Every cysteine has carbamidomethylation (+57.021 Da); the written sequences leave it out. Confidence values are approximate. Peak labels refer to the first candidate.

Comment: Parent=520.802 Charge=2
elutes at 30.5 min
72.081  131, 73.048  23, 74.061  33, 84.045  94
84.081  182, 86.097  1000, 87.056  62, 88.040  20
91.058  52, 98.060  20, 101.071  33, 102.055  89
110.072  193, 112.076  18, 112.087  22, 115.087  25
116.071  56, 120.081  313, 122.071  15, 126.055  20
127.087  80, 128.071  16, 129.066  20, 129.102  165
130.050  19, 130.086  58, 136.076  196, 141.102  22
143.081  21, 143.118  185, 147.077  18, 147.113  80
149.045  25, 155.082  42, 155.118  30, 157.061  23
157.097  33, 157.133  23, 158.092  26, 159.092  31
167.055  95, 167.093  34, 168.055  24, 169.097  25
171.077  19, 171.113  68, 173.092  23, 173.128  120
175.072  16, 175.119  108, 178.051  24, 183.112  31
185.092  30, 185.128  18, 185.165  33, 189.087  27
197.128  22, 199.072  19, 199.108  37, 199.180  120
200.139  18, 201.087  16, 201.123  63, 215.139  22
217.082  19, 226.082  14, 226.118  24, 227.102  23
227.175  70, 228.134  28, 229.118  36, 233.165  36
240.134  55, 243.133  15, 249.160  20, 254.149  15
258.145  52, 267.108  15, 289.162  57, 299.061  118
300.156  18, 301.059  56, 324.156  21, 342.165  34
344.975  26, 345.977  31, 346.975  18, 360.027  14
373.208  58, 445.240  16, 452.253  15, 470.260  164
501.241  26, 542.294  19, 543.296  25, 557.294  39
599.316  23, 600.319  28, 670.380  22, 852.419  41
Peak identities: y1 +K 147.113 | y3 +PE 373.208 | y4 +P 470.260 | y5 +S 557.294 | y6 +I 670.380 | b2 +GL 171.113 | b3 +S 258.145 | y1-H2O 129.102 | y1-NH3 130.086 | y4-H2O 452.253 | b3-H2O 240.134 | a2 143.118 | internal PPE 324.156 | immonium E-H2O 84.045 | immonium K-NH3 84.081 | immonium L/I 86.097 | immonium E 102.055
Best match: GLSIISPPEK
Confidence: good, 95%
Next best: none close
PTMs: none; Elemental formula: C47H81N11O15; Intensity explained: 40%; Backbone bonds with an ion: 7 of 9; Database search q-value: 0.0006; Precursor neutral mass: 1039.589 Da; Specificity: one end was not made by the enzyme; Order taken from the database: G1-L2, P8-E9

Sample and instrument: Proteins were proteolysed with trypsin. Note that fragmentation was by HCD.